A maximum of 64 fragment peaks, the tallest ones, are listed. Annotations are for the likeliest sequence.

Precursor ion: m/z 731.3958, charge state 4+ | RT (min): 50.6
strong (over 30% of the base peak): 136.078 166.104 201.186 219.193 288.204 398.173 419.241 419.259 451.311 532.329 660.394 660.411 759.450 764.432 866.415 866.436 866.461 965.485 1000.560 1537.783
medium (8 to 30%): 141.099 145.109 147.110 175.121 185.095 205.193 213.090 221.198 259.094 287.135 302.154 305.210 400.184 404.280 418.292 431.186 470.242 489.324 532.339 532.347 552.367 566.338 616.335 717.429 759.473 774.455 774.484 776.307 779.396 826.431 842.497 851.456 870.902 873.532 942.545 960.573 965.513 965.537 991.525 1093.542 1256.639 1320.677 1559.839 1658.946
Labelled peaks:
cleaved tag 305.210
b1 418.292
y1 451.311
b2 489.324
y2 566.338
b4 717.429
b5 774.455
y4 826.431
b6 873.532
b7-H2O 942.545
b7 960.573
y11 1537.783
Best hit: (+304.21)-LALDGVSPSAGLPPFGAIEEMDK(+304.21)
ID confidence: 0.90
Alternatives: none close
Elemental formula: C117[13C]14H212N30[15N]2O40S | Precursor error: -4.4 ppm | Share of listed intensity explained: 17% | Bonds covered: 10 of 22 | Observed mass: 2921.554 Da | Order not shown by the fragments: L3-D4, P8-L12, P13-E19, E20-M21

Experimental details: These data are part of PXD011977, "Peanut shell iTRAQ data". The specimen is from Arachis hypogaea. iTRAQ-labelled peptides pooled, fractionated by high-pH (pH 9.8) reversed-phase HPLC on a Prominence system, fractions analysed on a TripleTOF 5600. Sample conditions: run type: fraction series; material: shell; extract: high-pH reversed-phase peptide fraction; itraq channels: mixed treatment conditions. The digest was prepared with trypsin. These spectra were measured on TripleTOF 5600.